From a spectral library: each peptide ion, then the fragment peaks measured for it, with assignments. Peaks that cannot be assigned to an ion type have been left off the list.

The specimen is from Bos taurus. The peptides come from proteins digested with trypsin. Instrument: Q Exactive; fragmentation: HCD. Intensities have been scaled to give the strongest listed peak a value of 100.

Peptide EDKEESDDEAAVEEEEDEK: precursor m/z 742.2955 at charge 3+
147.112 12 y_1
229.117 13 int(VE)
245.076 18 b_2
276.155 18 y_2
520.224 13 y_4
539.194 15 b_9²⁺
574.714 17 b_10²⁺
610.228 15 b_11²⁺
613.246 13 b_5-H2O
631.259 13 b_5
649.269 20 y_5
778.307 53 y_6
889.342 20 y_7-H2O
907.350 100 y_7
930.330 12 b_8-H2O
948.337 13 b_8
1006.415 62 y_8
1077.445 38 y_9
1219.448 33 b_11
Conf.: firm, 99%

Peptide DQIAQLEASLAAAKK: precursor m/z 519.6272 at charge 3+
147.113 14 y_1
173.129 7 int(SL-CO)
200.103 36 int(AQ)
201.123 8 int(SL)
226.082 16 b_2-H2O
227.065 26 b_2-NH3
243.134 8 int(LE)
244.093 100 b_2
275.207 9 y_2
313.187 26 int(QIA)
357.176 14 b_3
417.281 13 y_4
488.319 27 y_5
501.303 20 y_10²⁺
556.322 13 y_11-H2O²⁺
556.823 33 y_11-NH3²⁺
565.329 9 y_11²⁺
600.850 39 y_12²⁺
657.392 29 y_13²⁺
688.436 26 y_7
759.472 44 y_8
888.516 45 y_9
1001.598 45 y_10
Conf.: firm, 99%

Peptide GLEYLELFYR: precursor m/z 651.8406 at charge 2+
143.118 98 a_2
171.113 76 b_2
175.119 26 y_1
215.140 9 int(LE-CO)
243.134 16 int(LE)
265.119 18 int(EY-CO)
293.112 13 int(EY)
300.155 40 b_3
338.182 22 y_2
388.186 12 int(LEY-H2O)
406.198 7 int(LEY)
463.218 10 b_4
485.250 40 y_3
598.335 61 y_4
727.377 100 y_5
840.463 90 y_6
1003.524 96 y_7
1114.560 8 y_8-H2O
1132.568 44 y_8
Conf.: firm, 99%